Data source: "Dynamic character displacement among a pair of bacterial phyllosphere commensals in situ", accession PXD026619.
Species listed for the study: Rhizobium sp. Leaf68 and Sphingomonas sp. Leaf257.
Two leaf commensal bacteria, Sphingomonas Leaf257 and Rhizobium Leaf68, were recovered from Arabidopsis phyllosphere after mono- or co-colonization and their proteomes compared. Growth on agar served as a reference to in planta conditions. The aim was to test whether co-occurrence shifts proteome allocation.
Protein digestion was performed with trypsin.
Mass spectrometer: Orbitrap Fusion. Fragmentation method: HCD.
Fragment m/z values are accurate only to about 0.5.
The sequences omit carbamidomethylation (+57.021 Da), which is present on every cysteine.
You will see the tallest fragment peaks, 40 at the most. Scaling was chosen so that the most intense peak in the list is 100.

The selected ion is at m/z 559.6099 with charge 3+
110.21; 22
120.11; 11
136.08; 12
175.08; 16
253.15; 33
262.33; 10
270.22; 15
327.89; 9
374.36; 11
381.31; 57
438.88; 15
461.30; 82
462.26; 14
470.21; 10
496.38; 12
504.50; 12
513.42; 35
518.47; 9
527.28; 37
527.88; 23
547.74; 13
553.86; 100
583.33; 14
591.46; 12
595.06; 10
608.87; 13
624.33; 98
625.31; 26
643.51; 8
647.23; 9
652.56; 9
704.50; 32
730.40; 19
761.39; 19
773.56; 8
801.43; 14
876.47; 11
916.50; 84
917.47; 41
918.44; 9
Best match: LRPESFADHYSQAR
Confidence: near certain, 99%
Molecular formula: C73H109N23O23; Monoisotopic mass: 1675.8067 Da; Precursor error: +0.7 ppm; Explained intensity: 88%; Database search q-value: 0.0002; Precursor neutral mass: 1675.808 Da; Order taken from the database: L1-R2, P3-E4, Q12-A13
Ions assigned: 175.08 is y1 +R, 374.36 is y3 +QA, 461.30 is y4 +S, 624.33 is y5 +Y, 761.39 is y6 +H, 381.31 is y6^2, 876.47 is y7 +D, 438.88 is y7^2, 547.74 is y9^2 +FA, 591.46 is y10^2 +S, 704.50 is y12^2 +PE, 470.21 is y12^3, 270.22 is b2 +LR, 496.38 is b4 +PE, 583.33 is b5 +S, 730.40 is b6 +F, 801.43 is b7 +A, 916.50 is b8 +D, 527.28 is b9^2 +H, 608.87 is b10^2 +Y, 652.56 is b11^2 +S, 773.56 is y13-H2O^2, 253.15 is b2-NH3, 518.47 is b9-H2O^2, 643.51 is b11-H2O^2, 553.86 is precursor-H2O^3, 110.21 is H immonium, 120.11 is F immonium, 136.08 is Y immonium, 462.26 is y4 M+1, 625.31 is y5 M+1, 917.47 is b8 M+1